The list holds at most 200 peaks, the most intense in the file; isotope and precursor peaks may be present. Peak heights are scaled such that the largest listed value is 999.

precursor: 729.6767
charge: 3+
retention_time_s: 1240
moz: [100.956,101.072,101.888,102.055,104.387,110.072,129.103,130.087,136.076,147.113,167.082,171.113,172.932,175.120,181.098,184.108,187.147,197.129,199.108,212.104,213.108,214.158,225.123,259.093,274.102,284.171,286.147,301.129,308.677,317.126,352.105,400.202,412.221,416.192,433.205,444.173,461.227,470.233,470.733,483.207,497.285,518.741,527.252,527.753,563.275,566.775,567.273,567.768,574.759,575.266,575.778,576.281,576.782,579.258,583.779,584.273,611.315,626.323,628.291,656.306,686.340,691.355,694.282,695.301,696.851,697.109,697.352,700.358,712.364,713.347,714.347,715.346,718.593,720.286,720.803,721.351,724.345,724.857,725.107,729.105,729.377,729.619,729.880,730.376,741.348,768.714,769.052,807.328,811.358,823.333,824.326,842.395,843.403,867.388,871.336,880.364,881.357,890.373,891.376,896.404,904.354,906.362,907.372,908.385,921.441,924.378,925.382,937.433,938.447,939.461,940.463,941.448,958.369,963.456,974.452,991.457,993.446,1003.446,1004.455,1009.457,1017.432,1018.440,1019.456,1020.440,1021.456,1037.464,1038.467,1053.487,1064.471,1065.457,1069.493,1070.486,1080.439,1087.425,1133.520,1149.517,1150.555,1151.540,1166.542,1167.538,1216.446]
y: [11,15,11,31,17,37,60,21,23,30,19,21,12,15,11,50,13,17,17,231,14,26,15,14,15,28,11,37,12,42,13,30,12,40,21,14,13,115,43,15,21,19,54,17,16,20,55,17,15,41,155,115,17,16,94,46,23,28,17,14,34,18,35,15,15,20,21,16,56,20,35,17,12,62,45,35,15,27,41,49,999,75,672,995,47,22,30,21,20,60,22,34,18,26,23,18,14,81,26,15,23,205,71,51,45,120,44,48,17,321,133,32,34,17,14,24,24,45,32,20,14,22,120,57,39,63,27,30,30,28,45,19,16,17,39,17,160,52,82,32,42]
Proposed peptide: YH[Oxidation]VYDETIPNPTDENVHK
Estimated confidence: likely
Neutral mass: 2186.008 Da
Assignments:
147.113	y1
284.171	y2
497.285	y4
626.323	y5
741.348	y6
842.395	y7
939.461	y8
470.233	y8^2+
1053.487	y9
527.252	y9^2+
1150.555	y10
575.778	y10^2+
317.126	b2
416.192	b3
579.258	b4
694.282	b5
823.333	b6
924.378	b7
1037.464	b8
129.103	y1-18
130.087	y1-17
921.441	y8-18
461.227	y8-18^2+
518.741	y9-17^2+
1133.520	y10-17
566.775	y10-18^2+
567.273	y10-17^2+
906.362	b7-18
1019.456	b8-18
171.113	int. PT-28
181.098	int. PT-18
184.108	int. PN-28
199.108	int. PT
212.104	int. PN
102.055	imm. E
110.072	imm. H
136.076	imm. Y
213.108	int. PN isotope
470.733	y8^2+ isotope
527.753	y9^2+ isotope
576.281	y10^2+ isotope
576.782	y10^2+ 2nd isotope
843.403	y7 isotope
907.372	b7-18 isotope
925.382	b7 isotope
940.463	y8 isotope
1038.467	b8 isotope

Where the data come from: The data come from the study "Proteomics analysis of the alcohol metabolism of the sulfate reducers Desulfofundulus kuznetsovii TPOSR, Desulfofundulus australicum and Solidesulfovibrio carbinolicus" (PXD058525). Sample conditions: material: cells; genotype: wild type; treatment: electron donor: methanol; dose: 20 mM; medium: sulfate basal medium with cobalt and vitamin B12; time: mid-exponential phase. Protease for the digest: trypsin. The spectra come from Orbitrap Exploris 480, and fragmentation was by HCD.